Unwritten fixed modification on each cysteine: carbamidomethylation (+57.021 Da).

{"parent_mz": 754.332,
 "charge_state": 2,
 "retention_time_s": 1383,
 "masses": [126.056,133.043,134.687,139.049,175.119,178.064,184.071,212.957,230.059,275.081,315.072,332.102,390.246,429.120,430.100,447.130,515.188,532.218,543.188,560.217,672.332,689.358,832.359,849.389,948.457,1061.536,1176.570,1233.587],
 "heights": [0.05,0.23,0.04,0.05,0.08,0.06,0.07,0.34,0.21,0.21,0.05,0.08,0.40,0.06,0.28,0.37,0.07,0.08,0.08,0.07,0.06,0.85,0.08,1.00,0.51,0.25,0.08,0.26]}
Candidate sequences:
  CNGDLVCPSDKSR (99%)
PTMs: only the fixed ones; Monoisotopic mass: 1506.6555 Da; Matched intensity: 85%; Bonds covered: 8 of 12; Observed mass: 1506.649 Da; Order taken from the database: C1-N2, P8-D10, K11-S12
Annotation: 175.119: y1 | 390.246: y3 | 689.358: y6 | 849.389: y7 | 948.457: y8 | 1061.536: y9 | 1176.570: y10 | 1233.587: y11 | 275.081: b2 | 332.102: b3 | 447.130: b4 | 560.217: b5 | 672.332: y6-NH3 | 832.359: y7-NH3 | 315.072: b3-NH3 | 429.120: b4-H2O | 430.100: b4-NH3 | 543.188: b5-NH3 | 133.043: a1 | 532.218: a5

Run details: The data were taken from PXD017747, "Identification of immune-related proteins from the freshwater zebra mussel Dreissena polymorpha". The sample material stems from Dreissena polymorpha. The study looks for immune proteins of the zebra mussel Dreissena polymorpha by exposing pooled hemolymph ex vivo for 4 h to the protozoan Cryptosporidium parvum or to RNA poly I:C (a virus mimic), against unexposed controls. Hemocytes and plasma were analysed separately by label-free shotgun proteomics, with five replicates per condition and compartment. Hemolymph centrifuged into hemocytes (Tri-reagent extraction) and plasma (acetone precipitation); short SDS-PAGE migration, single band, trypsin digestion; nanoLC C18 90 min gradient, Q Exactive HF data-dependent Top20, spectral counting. Proteins were subjected to digestion with trypsin. Mass spectrometer used: Q Exactive HF.